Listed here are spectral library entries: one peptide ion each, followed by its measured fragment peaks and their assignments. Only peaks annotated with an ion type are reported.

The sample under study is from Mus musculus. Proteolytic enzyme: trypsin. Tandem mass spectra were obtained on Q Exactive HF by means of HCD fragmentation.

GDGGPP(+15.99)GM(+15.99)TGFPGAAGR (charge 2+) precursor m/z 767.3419
x 127.087, relInt 745, label internal GP-CO
x 155.081, relInt 1177, label internal GP
x 175.119, relInt 789, label y1
x 226.118, relInt 418, label internal PGA
x 232.141, relInt 2059, label y2
x 268.129, relInt 621, label internal GPP(+15.99)
x 269.088, relInt 570, label b4-H2O
x 287.099, relInt 883, label b4
x 303.175, relInt 1930, label y3
x 366.140, relInt 699, label b5-H2O
x 384.152, relInt 1073, label b5
x 431.236, relInt 1050, label y5
x 528.289, relInt 10000, label y6
x 554.223, relInt 551, label b7
x 592.295, relInt 759, label y13-CH4SO²⁺
x 624.293, relInt 2815, label y13²⁺
x 675.352, relInt 1046, label y7
x 732.382, relInt 2341, label y8
x 833.430, relInt 2649, label y9
x 834.424, relInt 1172, label y9 isotope
x 916.459, relInt 438, label y10-CH4SO
x 973.488, relInt 654, label y11-CH4SO
x 980.461, relInt 400, label y10
x 988.366, relInt 608, label b11-H2O
x 1006.386, relInt 522, label b11
x 1037.489, relInt 887, label y11
x 1086.541, relInt 2355, label y12-CH4SO
x 1087.529, relInt 1054, label y12-CH4SO isotope
x 1150.530, relInt 4199, label y12
Confidence: very likely, 90%